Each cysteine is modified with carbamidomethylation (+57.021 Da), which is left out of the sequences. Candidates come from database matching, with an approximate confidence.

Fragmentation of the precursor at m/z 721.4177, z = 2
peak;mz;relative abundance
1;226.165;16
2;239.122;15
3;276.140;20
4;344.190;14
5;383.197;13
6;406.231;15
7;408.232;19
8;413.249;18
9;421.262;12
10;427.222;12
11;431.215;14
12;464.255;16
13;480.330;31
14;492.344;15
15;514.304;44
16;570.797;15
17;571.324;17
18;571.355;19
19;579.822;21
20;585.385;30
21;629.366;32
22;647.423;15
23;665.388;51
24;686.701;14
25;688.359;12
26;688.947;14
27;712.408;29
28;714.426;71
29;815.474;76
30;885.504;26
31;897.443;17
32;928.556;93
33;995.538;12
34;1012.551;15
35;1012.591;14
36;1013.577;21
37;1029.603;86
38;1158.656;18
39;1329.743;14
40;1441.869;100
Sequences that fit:
1. LAVETLTENPKVK 0.99
Modified residues: none
Monoisotopic mass: 1440.8188 Da
Mass error: +1.4 ppm
Matched intensity: 51%
Backbone bonds with an ion: 7 of 12
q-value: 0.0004
Measured neutral mass: 1440.821 Da
Assigned peaks: y7^2+ 408.232 | b4 413.249 | b5 514.304 | y10-NH3^2+ 571.324 | y10^2+ 579.822 | y5 585.385 | y11^2+ 629.366 | parent-H2O^2+ 712.408 | y6 714.426 | y7 815.474 | y8 928.556 | y9-NH3 1012.591 | y9 1029.603 | y10 1158.656

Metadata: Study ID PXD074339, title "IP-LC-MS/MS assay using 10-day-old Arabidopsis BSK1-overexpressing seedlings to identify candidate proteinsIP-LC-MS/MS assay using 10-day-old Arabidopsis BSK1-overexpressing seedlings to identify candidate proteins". Sample organism: Arabidopsis thaliana. For digestion, trypsin was used. Recorded with CID fragmentation (instrument: timsTOF Pro).